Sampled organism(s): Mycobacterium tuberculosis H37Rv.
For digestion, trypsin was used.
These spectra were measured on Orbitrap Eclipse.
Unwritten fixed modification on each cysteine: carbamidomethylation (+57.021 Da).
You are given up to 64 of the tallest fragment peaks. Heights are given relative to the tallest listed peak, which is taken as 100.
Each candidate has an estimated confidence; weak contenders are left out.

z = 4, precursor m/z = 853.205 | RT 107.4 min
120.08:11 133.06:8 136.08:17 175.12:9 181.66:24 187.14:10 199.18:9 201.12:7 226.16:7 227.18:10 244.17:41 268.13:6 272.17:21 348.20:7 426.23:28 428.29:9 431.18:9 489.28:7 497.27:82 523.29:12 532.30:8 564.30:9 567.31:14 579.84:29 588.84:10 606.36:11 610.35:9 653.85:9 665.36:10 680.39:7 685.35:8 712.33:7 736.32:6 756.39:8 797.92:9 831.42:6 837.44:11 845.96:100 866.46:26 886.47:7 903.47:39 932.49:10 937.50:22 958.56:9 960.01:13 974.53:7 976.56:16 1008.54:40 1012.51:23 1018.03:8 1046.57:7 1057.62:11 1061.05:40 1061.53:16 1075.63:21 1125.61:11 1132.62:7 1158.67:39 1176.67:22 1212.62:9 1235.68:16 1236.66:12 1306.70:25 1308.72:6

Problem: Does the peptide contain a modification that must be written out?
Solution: Modifications to report: none.

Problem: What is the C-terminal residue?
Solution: The residue is arginine (R).

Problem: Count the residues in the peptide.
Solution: 33 amino acid residues.

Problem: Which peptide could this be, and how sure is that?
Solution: ILELHPTATVTISDLDPTSVANIAAGELGTHPR
Confidence: almost certain, 99%
Alternative assignments: -

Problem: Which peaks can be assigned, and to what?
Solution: 845.96 (y17++); 1008.54 (y10+); 1061.05 (y21++); 903.47 (y18++); 1158.67 (b11-H2O+); 579.84 (b11-H2O++); 866.46 (y8+); 1306.70 (y13+); 937.50 (y9+); 1176.67 (b11+); 1075.63 (b10+); 272.17 (y2+); 976.56 (b9+); 1235.68 (y12+); 567.31 (y5+); 960.01 (y19++); 1057.62 (b10-H2O+); 837.44 (y17-NH3++); 606.36 (b5+); 588.84 (b11++); 227.18 (b2+); 958.56 (b9-H2O+); 199.18 (a2+); 564.30 (y17+++); 431.18 (int SDLD); 653.85 (y13++); 175.12 (y1+); 680.39 (y6+); 201.12 (int TV)

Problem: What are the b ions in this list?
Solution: b2, b5, b9, b10 and b11.

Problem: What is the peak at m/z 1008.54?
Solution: For m/z 1008.54, the assignment is y10+: the last 10 residues (AAGELGTHPR), charge 1+.

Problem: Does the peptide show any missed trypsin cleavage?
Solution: There are none.

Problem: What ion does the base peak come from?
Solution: That's y17++ at m/z 845.96, in other words the last 17 residues (PTSVANIAAGELGTHPR), charge 2+.